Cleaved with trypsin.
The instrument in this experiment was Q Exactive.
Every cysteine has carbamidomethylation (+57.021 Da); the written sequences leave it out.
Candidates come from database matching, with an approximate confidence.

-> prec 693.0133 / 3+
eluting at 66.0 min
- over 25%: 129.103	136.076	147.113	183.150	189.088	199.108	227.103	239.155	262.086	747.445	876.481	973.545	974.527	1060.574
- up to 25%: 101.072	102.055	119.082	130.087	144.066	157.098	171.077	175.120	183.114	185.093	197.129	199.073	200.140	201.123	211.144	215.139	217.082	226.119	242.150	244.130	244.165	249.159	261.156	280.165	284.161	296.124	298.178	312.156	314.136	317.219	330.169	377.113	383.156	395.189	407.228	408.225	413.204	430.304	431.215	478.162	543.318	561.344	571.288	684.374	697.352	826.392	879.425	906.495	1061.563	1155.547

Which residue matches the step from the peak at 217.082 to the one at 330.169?
Difference 113.087, in line with leucine or isoleucine (L/I) (residue mass 113.084).

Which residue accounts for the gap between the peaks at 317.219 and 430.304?
They sit 113.085 apart, and that matches leucine or isoleucine (L/I) (residue mass 113.084).

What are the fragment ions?
147.113 is y1 +K, 317.219 is y3 +GI, 430.304 is y4 +L, 561.344 is y5 +M, 747.445 is y7 +SV, 876.481 is y8 +E, 973.545 is y9 +P, 1060.574 is y10 +S, 217.082 is b2 +DT, 330.169 is b3 +I, 431.215 is b4 +T, 129.103 is y1-H2O, 130.087 is y1-NH3, 684.374 is y13-H2O++, 199.073 is b2-H2O, 312.156 is b3-H2O, 413.204 is b4-H2O, 189.088 is a2, 280.165 is int(PIS-H2O), 296.124 is int(TDP-H2O), 298.178 is int(PIS), 314.136 is int(TDP), 377.113 is int(CTD), 478.162 is int(TCTD), 102.055 is Imm-E

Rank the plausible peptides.
DTITCTDPISPESVMLGIK
How sure: 0.99

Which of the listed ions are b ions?
b2, b3 and b4.

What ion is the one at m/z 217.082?
At m/z 217.082: b2, corresponding to the first 2 residues (DT), charge 1+.